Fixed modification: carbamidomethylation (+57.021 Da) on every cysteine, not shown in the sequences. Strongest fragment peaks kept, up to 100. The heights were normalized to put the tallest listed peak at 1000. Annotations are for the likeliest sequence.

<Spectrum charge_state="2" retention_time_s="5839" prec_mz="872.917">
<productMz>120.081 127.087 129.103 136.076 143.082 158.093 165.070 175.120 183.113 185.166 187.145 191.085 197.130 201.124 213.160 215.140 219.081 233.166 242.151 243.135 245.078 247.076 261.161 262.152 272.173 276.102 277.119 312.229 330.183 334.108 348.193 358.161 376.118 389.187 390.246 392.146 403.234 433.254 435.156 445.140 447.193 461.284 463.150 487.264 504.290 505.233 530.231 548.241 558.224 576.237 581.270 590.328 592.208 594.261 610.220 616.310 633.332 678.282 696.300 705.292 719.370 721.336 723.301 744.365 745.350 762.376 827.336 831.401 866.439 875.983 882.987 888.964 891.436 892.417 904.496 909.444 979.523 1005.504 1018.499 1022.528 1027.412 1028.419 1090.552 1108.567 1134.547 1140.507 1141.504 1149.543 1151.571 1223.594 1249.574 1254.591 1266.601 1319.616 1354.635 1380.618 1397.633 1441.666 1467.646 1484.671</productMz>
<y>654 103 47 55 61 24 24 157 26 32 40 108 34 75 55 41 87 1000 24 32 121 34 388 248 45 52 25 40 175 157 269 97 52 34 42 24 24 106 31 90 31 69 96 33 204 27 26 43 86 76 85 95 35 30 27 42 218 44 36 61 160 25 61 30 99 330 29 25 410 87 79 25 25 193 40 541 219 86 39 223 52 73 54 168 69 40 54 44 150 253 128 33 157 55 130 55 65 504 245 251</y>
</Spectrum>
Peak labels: 175.12 [y1], 262.15 [y2], 433.25 [y3], 504.29 [y4], 633.33 [y5], 762.38 [y6], 909.44 [y7], 1022.53 [y8], 1151.57 [y9], 1266.60 [y10], 1397.63 [y11], 1484.67 [y12], 261.16 [b2], 348.19 [b3], 594.26 [b5], 723.30 [b6], 158.09 [y1-NH3], 487.26 [y4-NH3], 616.31 [y5-NH3], 744.37 [y6-H2O], 745.35 [y6-NH3], 891.44 [y7-H2O], 892.42 [y7-NH3], 1005.50 [y8-NH3], 1134.55 [y9-NH3], 1249.57 [y10-NH3], 1380.62 [y11-NH3], 1467.65 [y12-NH3], 330.18 [b3-H2O], 705.29 [b6-H2O], 233.17 [a2], 183.11 [int. IS-H2O], 191.09 [int. SM-CO], 201.12 [int. IS], 215.14 [int. EL-CO], 219.08 [int. SM], 243.14 [int. EL], 245.08 [int. DE], 247.08 [int. MD], 277.12 [int. FE], 334.11 [int. SMD], 358.16 [int. DEL], 376.12 [int. MDE], 447.19 [int. ISMD], 463.15 [int. SMDE], 505.23 [int. DELF], 120.08 [F immonium]
First choice: FISMDELFEEAK[Carbamyl]SR (probable)
Modified residues: carbamylation on K12 | Theoretical neutral mass: 1743.8138 Da | Backbone bonds with an ion: 12 of 13 | Source protein: Arginine--tRNA ligase (argS, Q6LYG5) | Residues: 378-391

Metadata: Biological source: Methanococcus maripaludis. Cell pellets lysed in urea/thiourea, reduced with DTT, alkylated with iodoacetamide, trypsin digested, ZipTip C18 desalted; nanoLC on Acclaim PepMap C18 with label-free DDA on a Q Exactive HF via NanoMate. Experimental condition: strain: JJ (DSM 2067); genome: CP026606; material: cells; medium: McSe medium. Digest: trypsin. Spectra were acquired by HCD fragmentation.